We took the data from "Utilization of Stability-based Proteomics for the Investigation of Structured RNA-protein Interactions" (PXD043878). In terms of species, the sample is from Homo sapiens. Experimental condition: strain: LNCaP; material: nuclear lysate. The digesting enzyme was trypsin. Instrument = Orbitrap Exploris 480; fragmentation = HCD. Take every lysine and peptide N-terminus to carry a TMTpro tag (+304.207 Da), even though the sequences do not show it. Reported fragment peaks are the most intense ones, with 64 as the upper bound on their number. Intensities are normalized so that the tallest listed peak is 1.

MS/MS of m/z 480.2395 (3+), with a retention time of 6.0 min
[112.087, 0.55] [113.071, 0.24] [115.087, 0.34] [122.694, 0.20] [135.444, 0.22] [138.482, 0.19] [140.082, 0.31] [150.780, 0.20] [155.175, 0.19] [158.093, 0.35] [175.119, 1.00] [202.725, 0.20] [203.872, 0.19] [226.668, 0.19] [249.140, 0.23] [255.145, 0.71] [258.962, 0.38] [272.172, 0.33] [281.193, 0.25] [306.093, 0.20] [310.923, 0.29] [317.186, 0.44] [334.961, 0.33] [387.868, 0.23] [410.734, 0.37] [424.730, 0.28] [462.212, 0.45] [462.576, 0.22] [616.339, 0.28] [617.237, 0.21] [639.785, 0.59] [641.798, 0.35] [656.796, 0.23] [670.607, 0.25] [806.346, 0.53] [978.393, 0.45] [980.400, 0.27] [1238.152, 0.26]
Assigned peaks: 175.119 is y1; 272.172 is y2; 462.212 is y4; 806.346 is y7; 978.393 is y9; 317.186 is b3++; 424.730 is b5++; 158.093 is y1-NH3; 255.145 is y2-NH3; 616.339 is b3-NH3; 112.087 is immonium R-NH3
Possible identities:
1. RGDSQECSPR, probability 99%
Modified residues: only the fixed ones; Formula: C50[13C]7H96N18[15N]2O21S; Mass error: +0.8 ppm; Share of listed intensity explained: 43%; Bond coverage: 6 of 9; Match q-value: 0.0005; Protein: Chromatin assembly factor 1 subunit A (CHAF1A, Q13111); Taxon: Homo sapiens; Measured neutral mass: 1437.697 Da; Residues whose order the peaks leave open: G2-D3, S4-Q5, C7-S8